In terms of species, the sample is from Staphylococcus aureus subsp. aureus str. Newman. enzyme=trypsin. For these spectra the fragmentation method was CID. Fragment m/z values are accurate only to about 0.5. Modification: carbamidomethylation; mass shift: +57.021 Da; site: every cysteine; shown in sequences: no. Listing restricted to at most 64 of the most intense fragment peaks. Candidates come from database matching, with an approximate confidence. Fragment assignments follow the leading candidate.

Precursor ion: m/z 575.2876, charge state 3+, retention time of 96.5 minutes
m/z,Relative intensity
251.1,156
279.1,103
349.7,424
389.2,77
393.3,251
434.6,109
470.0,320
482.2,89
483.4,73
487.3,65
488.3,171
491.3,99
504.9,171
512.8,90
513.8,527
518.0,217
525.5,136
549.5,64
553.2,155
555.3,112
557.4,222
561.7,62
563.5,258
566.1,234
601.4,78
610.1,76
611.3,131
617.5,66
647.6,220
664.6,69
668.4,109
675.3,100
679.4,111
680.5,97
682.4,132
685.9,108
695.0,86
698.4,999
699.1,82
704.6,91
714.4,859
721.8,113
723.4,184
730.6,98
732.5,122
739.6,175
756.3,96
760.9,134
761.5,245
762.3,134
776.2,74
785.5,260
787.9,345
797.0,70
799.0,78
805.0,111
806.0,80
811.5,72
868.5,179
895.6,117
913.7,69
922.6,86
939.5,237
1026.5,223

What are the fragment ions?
{"698.4": "y6", "714.4": "y14-H2O 2+", "513.8": "b10 2+", "349.7": "y6 2+", "787.9": "y15-H2O 2+", "470.0": "b9 2+", "785.5": "y7", "393.3": "y7 2+", "939.5": "b9", "1026.5": "b10", "557.4": "y11 2+", "723.4": "y14 2+ or b14-H2O 2+", "868.5": "b8", "488.3": "y4", "504.9": "b10-H2O 2+", "251.1": "a2", "682.4": "b6", "611.3": "b5", "732.5": "b14 2+", "895.6": "y9-H2O", "668.4": "b13 2+", "279.1": "b2", "695.0": "y13 2+", "601.4": "y5", "389.2": "y3", "811.5": "b7", "797.0": "y15 2+", "913.7": "y9"}

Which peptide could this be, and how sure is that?
  MFGFQAEGASPIVQNK [0.99]

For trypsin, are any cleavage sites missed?
Zero missed sites.

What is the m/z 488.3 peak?
The ion y4 gives the peak at m/z 488.3; it corresponds to the last 4 residues (VQNK), charge 1+.

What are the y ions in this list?
y3, y4, y5, y6, y7, y9, y11, y13 and y15.